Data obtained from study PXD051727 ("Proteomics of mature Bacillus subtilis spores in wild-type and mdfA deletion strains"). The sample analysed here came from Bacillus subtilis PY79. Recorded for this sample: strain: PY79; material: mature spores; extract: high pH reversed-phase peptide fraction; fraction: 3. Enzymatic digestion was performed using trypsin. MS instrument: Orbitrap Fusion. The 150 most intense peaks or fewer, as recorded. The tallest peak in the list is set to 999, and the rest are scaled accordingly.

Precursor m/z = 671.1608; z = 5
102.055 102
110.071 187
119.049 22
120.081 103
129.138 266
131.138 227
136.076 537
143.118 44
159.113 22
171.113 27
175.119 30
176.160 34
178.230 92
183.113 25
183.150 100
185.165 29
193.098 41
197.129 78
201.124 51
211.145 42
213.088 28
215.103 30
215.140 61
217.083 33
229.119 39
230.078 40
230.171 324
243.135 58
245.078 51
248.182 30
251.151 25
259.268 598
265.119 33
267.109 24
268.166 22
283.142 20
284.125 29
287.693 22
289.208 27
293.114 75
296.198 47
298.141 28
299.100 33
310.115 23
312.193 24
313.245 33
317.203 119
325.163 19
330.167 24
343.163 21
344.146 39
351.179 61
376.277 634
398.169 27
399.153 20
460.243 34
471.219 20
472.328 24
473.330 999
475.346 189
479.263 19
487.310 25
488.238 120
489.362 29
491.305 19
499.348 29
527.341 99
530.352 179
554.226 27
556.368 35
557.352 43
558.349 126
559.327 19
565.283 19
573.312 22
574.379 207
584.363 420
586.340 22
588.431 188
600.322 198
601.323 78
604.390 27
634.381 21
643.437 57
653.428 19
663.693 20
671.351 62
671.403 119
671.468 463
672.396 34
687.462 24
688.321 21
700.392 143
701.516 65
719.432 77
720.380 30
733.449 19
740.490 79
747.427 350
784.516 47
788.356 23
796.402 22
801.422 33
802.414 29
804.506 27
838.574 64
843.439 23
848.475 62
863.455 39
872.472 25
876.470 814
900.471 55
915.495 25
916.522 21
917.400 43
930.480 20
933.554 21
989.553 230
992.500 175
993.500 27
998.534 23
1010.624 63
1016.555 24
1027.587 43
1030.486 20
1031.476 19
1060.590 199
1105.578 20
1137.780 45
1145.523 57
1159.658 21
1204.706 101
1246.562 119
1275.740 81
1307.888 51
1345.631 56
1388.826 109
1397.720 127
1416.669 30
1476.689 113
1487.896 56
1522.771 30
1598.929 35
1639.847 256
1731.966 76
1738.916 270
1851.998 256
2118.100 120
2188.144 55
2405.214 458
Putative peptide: [TMT6plex]-SPLGYELAVTDIEVIHEATDYPITPK[TMT6plex] with a sodium ion in place of a proton (+21.982 Da) (unlocalised)
Conf.: 90%
Runners-up: none
Species: Bacillus subtilis
Identified fragments:
102.055,Imm-E
110.071,Imm-H
129.138,tag reporter
131.138,tag reporter
136.076,Imm-Y
143.118,internal-LG-CO
171.113,internal-LG
183.113,internal-VT-H2O
183.150,internal-PL-CO
197.129,internal-IT-H2O
201.124,internal-VT
211.145,internal-PL
215.140,internal-IT
217.083,internal-TD
229.119,internal-EV
230.171,whole tag
243.135,internal-EL
251.151,internal-IH
265.119,internal-YE-CO
267.109,internal-HE
268.166,internal-PLG
287.693,y3++
289.208,a1+
293.114,internal-YE
312.193,internal-PIT
317.203,b1+
376.277,y1+
473.330,y2+
479.263,internal-EVIH
499.348,a3+
527.341,b3+
556.368,y3-H2O+
557.352,y3-NH3+
574.379,y3+
584.363,b4+
687.462,y4+
719.432,a5+
747.427,b5+
784.516,y5+
848.475,a6+
876.470,b6+
989.553,b7+
1060.590,b8+
1159.658,b9+
1397.720,b11+
1639.847,b13+
1738.916,b14+
1851.998,b15+
2118.100,b17+
2405.214,b20+